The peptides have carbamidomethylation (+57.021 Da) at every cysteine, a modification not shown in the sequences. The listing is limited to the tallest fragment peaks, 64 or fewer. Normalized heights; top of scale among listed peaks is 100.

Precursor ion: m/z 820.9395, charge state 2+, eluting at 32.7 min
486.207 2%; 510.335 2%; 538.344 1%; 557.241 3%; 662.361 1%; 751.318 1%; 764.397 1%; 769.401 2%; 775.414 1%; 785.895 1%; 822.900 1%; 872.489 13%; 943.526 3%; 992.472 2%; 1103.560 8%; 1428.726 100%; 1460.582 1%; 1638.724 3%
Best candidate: LVPDICAPLSEASIR, probability 90%
Mods: only the fixed ones | Molecular formula: C71H121N19O23S | Bond coverage: 5 of 14 | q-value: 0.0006 | Observed mass: 1639.864 Da | Order not fixed by the main ion series: P3-I5, P8-R15
Fragment annotation: 1428.726 (y_13), 872.489 (y_8), 1103.560 (y_10), 943.526 (y_9), 557.241 (int. PDICA), 486.207 (int. PDIC), 769.401 (b_7), 764.397 (y_14++)

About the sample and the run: Source species: Phytophthora nicotianae. Experimental condition: material: zoospore flagella membrane fraction; time: zoospore stage; medium: V8 liquid medium, then 2% water agar for 7 days, zoospores released in water; extract: membrane-enriched (Mem-PER), SDS-PAGE gel band in-gel tryptic digest. Enzymatic digestion was performed using trypsin. The data come from timsTOF Pro.